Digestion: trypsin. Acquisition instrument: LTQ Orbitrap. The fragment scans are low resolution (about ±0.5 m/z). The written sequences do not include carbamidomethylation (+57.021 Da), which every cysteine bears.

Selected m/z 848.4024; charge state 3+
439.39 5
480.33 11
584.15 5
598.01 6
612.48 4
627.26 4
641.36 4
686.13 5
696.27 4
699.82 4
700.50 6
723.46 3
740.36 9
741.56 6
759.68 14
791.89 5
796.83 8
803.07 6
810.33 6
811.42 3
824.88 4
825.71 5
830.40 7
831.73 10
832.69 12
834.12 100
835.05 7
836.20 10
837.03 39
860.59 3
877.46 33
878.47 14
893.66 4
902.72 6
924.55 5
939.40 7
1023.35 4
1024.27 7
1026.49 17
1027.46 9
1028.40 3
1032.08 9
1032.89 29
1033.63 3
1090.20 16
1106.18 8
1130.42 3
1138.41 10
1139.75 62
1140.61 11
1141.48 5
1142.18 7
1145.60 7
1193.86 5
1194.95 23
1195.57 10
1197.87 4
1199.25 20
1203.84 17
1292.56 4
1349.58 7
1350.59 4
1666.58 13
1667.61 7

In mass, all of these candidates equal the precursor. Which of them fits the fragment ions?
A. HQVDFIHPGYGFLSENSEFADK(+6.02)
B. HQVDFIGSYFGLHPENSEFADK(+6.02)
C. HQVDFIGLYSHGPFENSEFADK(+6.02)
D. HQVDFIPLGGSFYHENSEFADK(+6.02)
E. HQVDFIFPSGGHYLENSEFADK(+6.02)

HQVDFIHPGYGFLSENSEFADK(+6.02), labeled A. Count of matched b and y ions: 21 for A, 15 for B, 10 for C, 11 for D and 10 for E.

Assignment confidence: very high, 99%
What each peak is: 439.39 b7 2+, 480.33 b4, 598.01 b10 2+, 627.26 b5, 699.82 b12 2+, 723.46 b6-NH3, 740.36 b6, 759.68 b20 3+, 834.12 y15 2+, 877.46 b7, 878.47 b7 13C, 902.72 y16 2+, 1032.89 y18 2+, 1090.20 y19 2+, 1138.41 b20 2+, 1139.75 y20 2+, 1145.60 y10, 1203.84 y21 2+, 1292.56 y11, 1349.58 y12, 1350.59 y12 13C, 1666.58 y15, 1667.61 y15 13C